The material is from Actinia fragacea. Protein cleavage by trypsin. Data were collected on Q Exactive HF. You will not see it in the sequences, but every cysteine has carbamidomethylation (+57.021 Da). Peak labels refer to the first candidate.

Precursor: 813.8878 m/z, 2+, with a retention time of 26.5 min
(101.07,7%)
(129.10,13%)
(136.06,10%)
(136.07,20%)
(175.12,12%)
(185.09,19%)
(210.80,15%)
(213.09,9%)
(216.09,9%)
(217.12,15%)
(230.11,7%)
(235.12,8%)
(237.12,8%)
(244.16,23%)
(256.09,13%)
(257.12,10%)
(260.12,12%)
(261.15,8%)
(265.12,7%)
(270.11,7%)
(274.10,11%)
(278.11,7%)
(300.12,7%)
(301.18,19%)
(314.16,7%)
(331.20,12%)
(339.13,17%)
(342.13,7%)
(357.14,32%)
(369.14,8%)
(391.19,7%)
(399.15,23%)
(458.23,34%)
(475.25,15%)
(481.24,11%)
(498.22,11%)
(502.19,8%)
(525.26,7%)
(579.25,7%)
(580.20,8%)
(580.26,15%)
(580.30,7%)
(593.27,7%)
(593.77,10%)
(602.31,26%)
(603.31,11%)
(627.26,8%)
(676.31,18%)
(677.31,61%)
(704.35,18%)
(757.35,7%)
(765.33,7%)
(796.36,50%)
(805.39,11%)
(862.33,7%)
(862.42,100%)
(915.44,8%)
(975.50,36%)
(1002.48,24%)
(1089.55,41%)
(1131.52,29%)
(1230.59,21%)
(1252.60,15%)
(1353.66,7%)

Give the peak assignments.
y2 at 244.16, y3 at 331.20, y5 at 475.25, y6 at 603.31, y7 at 704.35, y8 at 805.39, y9 at 862.42, y10 at 975.50, y11 at 1089.55, y12 at 1252.60, y13 at 1353.66, b3 at 274.10, b7 at 765.33, y1-H2O at 129.10, b3-H2O at 256.09, b4-H2O at 357.14, internal-GTT at 260.12, internal-YNL at 391.19, immonium Q at 101.07, immonium Y at 136.07

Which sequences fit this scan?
{"DGTTYNLGTTQGSSPK": "99%"}

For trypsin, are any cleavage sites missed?
Zero missed sites.

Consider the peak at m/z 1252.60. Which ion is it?
The identity of the m/z 1252.60 peak is y12: the last 12 residues (YNLGTTQGSSPK), charge 1+.